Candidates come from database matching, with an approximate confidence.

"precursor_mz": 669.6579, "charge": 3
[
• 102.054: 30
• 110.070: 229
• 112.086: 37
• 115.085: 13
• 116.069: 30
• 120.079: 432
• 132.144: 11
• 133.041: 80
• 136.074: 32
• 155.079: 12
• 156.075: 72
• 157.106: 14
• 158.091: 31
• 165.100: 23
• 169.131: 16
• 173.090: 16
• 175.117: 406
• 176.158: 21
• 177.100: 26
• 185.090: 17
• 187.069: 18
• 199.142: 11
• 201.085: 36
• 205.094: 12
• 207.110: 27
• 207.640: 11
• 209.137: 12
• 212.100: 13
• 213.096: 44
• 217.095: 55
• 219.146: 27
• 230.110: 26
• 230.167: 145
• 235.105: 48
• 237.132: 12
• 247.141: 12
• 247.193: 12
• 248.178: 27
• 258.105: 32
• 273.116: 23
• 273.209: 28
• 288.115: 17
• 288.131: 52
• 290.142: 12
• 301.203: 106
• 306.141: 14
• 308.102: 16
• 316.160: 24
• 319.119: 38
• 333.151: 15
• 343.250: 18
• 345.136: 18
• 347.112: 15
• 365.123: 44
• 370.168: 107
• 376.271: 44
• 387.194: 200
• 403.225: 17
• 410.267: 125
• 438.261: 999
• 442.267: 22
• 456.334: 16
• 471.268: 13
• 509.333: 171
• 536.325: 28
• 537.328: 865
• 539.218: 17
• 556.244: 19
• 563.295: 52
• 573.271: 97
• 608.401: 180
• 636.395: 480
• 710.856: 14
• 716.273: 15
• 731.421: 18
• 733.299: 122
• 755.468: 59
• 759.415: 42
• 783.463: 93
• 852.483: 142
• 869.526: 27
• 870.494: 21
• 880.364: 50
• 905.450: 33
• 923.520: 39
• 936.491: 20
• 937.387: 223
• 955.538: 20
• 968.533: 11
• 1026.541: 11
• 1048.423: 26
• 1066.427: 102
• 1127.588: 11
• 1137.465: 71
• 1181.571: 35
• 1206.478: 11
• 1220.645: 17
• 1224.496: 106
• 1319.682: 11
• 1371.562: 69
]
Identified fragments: 175.117 is y1, 290.142 is y2, 387.194 is y3, 573.271 is y4, 733.299 is y5, 880.364 is y6, 937.387 is y7, 1066.427 is y8, 1137.465 is y9, 1224.496 is y10, 1371.562 is y11, 301.203 is b1, 438.261 is b2, 537.328 is b3, 636.395 is b4, 783.463 is b5, 870.494 is b6, 471.268 is b7^2, 1127.588 is b9, 157.106 is y1-H2O, 158.091 is y1-NH3, 273.116 is y2-NH3, 370.168 is y3-NH3, 556.244 is y4-NH3, 716.273 is y5-NH3, 1048.423 is y8-H2O, 1206.478 is y10-H2O, 852.483 is b6-H2O, 923.520 is b7-H2O, 273.209 is a1, 410.267 is a2, 509.333 is a3, 608.401 is a4, 755.468 is a5, 173.090 is int(AE-CO), 177.100 is int(GF-CO), 187.069 is int(EG), 199.142 is int(VV), 201.085 is int(AE), 205.094 is int(GF), 207.110 is int(FS-CO), 209.137 is int(HV-CO), 217.095 is int(FS-H2O), 219.146 is int(VF-CO), 235.105 is int(FS), 237.132 is int(HV), 247.141 is int(VF), 258.105 is int(AEG), 288.115 is int(SAE), 288.131 is int(FSA-H2O), 306.141 is int(FSA), 308.102 is int(FC(+57.02)), 319.119 is int(C(+57.02)W-CO), 345.136 is int(SAEG), 347.112 is int(C(+57.02)W), 365.123 is int(GFC(+57.02)), 102.054 is E immonium, 110.070 is H immonium, 112.086 is R-NH3 immonium, 120.079 is F immonium, 133.041 is C(cam) immonium, 230.167 is whole tag
Proposed peptide: (+229.16)-AHVVFSAEGFC(+57.02)WPDR
Conf.: 0.99
Precursor mass error: -7.6 ppm | Explained intensity: 88% | Bond coverage: 14 of 14 | Protein: Fe2OG dioxygenase domain-containing protein (NEMVEDRAFT_v1g234891, A7S477) | Neutral mass: 2005.952 Da | Order not fixed by the main ion series: none

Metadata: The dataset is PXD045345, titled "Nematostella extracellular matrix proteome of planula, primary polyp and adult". The sample was sourced from Nematostella vectensis. Recorded for this sample: material: decellularized mesoglea (extracellular matrix). The digestion used trypsin. Instrument | Q Exactive.